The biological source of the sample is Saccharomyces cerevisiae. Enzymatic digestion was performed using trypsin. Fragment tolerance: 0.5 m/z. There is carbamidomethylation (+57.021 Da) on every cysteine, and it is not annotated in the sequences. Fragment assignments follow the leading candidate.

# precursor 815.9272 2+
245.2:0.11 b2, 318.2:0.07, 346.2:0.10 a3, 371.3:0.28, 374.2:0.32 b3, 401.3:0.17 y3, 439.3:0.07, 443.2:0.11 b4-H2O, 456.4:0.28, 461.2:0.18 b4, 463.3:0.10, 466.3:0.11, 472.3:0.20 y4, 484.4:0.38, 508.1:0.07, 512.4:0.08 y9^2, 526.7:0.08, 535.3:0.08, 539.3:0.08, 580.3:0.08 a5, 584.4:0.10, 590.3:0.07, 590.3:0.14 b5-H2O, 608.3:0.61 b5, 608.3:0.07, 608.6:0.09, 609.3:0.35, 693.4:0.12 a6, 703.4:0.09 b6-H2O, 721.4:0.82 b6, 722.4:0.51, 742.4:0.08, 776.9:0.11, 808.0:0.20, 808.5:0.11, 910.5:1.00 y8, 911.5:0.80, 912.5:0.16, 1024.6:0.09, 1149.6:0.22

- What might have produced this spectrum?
  PFESFLPEVIAPER
Confidence: firm, 99%

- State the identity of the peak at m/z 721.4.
  m/z 721.4 is labelled b6, which refers to the first 6 residues (PFESFL), charge 1+.